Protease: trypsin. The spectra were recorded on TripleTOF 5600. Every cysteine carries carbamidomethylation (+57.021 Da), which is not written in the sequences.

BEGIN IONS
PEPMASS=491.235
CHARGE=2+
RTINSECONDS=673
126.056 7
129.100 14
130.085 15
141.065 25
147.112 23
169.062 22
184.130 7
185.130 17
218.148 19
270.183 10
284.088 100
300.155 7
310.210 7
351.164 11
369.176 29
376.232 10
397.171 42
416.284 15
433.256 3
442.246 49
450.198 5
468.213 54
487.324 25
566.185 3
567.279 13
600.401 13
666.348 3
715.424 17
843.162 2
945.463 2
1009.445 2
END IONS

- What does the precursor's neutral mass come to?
  Take the m/z, subtract 1.00728, multiply what remains by 2, and you get 980.455 Da.

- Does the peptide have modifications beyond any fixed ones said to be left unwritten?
  Yes, this peptide carries acetylation on the N-terminus and phosphorylation on S1.

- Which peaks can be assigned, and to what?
  y1 +K = 147.112, y2 +A = 218.148, y4 +VV = 416.284, y5 +A = 487.324, y6 +L = 600.401, y7 +D = 715.424, b5 = 566.185, y1-18 = 129.100, y1-17 = 130.085, b2-98 = 169.062, b3-98 = 284.088, b4-98 = 397.171, b5-98 = 468.213, b6-98 = 567.279, b7-98 = 666.348, parent-98^2 = 442.246, DLA internal = 300.155

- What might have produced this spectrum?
  [Acetyl]-S[Phospho]GDLAVVAK
Assignment confidence: confident

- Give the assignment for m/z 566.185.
  The signal at m/z 566.185 corresponds to b5, namely the first 5 residues (SGDLA), charge 1+.